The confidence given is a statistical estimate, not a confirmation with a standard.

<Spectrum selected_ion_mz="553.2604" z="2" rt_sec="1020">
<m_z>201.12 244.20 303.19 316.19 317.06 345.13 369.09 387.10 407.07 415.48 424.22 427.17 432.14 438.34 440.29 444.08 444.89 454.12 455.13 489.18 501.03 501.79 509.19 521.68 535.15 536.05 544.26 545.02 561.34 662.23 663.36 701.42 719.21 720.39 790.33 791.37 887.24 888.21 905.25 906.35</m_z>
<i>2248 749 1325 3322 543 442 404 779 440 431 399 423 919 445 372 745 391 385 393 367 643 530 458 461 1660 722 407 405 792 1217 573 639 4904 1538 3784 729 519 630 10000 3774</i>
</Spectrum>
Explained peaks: 303.19 [y2], 432.14 [y3], 561.34 [y4], 662.23 [y5], 719.21 [y6], 790.33 [y7], 905.25 [y8], 201.12 [b2], 316.19 [b3], 387.10 [b4], 444.08 [b5], 887.24 [y8-H2O], 888.21 [y8-NH3], 369.09 [b4-H2O], 663.36 [y5 isotope], 720.39 [y6 isotope], 791.37 [y7 isotope], 906.35 [y8 isotope]
Peptide call: SIDAGTEEQR (prob. 99%)
Chemical formula: C43H72N14O20
Precursor mass error: +1.4 ppm
Intensity explained: 77%
Bond coverage: 7 of 9
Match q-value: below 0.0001
Neutral mass: 1104.506 Da

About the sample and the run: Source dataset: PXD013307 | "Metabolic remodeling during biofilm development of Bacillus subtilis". The sample was prepared from Bacillus subtilis subsp. subtilis NCIB 3610 = ATCC 6051 = DSM 10. Recorded for this sample: strain: NCIB 3610; material: pellicle biofilm cells; time: 32 h. Cleaved with trypsin. Fragmentation: HCD. Low-resolution MS/MS; allow 0.5 m/z on fragment masses.